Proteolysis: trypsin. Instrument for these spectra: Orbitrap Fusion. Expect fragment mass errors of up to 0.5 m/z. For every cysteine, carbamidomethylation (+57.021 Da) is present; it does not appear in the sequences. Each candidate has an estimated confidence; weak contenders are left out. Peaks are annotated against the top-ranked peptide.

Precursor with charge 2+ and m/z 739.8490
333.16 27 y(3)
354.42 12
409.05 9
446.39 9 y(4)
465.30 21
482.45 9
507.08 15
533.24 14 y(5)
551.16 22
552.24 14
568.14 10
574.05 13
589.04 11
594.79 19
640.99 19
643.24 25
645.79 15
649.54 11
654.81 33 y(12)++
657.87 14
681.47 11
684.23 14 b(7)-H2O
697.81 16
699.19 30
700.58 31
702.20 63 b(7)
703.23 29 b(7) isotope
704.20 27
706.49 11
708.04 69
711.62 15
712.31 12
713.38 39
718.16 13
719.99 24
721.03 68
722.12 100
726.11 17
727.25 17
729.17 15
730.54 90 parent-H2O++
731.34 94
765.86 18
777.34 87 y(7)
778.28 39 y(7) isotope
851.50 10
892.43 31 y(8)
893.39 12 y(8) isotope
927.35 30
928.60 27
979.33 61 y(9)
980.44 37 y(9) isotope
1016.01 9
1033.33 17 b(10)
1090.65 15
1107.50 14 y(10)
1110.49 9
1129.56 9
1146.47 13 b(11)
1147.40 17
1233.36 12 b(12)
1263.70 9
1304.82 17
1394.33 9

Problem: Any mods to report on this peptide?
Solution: Yes, namely oxidation on M9.

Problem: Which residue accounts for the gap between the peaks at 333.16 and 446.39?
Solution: Gap of 113.23 observed, consistent with residue mass 113.08 for leucine or isoleucine (L/I).

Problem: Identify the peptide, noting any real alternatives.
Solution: LGSNQSDPM[Oxidation]SLSAR
Certainty: 99%